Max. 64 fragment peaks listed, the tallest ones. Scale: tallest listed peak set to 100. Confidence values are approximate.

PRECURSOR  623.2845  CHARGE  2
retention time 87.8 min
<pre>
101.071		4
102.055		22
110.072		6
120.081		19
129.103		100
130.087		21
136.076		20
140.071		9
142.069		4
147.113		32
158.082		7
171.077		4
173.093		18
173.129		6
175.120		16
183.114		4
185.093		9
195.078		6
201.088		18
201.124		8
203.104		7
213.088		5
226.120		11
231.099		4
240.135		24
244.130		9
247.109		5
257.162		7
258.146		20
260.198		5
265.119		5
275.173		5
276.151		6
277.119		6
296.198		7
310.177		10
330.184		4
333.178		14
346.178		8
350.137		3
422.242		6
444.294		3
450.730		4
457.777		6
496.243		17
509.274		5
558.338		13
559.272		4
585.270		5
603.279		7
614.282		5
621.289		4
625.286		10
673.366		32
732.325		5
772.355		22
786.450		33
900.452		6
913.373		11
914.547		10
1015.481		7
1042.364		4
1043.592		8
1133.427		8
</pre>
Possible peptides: {"ETDKFEYGEK": 0.99}
Mods: none
Molecular formula: C55H80N12O21
Matched intensity: 48%
Specificity: one end was not made by the enzyme
Stretches of unproven order: E1-T2, G8-E9
Peak identities:
<pre>
101.071		4 ?
102.055		22 a1+
110.072		6 ?
120.081		19 immonium F
129.103		100 y1-H2O+
130.087		21 y1-NH3+
136.076		20 immonium Y
140.071		9 ?
142.069		4 ?
147.113		32 y1+
158.082		7 ?
171.077		4 ?
173.093		18 ?
173.129		6 ?
175.120		16 ?
183.114		4 ?
185.093		9 ?
195.078		6 ?
201.088		18 ?
201.124		8 ?
203.104		7 a2+
213.088		5 b2-H2O+
226.120		11 ?
231.099		4 b2+
240.135		24 ?
244.130		9 ?
247.109		5 ?
257.162		7 ?
258.146		20 y2-H2O+
260.198		5 ?
265.119		5 ?
275.173		5 ?
276.151		6 ?
277.119		6 ?
296.198		7 ?
310.177		10 ?
330.184		4 ?
333.178		14 y3+
346.178		8 ?
350.137		3 internal EYG
422.242		6 ?
444.294		3 ?
450.730		4 y7++
457.777		6 ?
496.243		17 y4+
509.274		5 ?
558.338		13 ?
559.272		4 ?
585.270		5 ?
603.279		7 b5-H2O+
614.282		5 p-H2O++
621.289		4 b5+
625.286		10 y5+
673.366		32 ?
732.325		5 b6-H2O+
772.355		22 y6+
786.450		33 ?
900.452		6 y7+
913.373		11 ?
914.547		10 ?
1015.481		7 y8+
1042.364		4 ?
1043.592		8 ?
1133.427		8 ?
</pre>

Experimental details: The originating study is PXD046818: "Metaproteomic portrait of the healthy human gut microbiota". Re-analysis of ten public label-free fecal metaproteomics datasets from healthy adults across several countries, aiming to define core and variable gut microbial functions and taxon contributions to metabolic pathways. Results are rank-based or averaged across datasets because preparation and analytical methods differ. Recorded for this sample: organism: human gut metagenome; material: feces; clinical group: healthy. Enzymatic digestion was performed using trypsin. Peptides were fragmented with HCD and the spectra were recorded on orbitrap.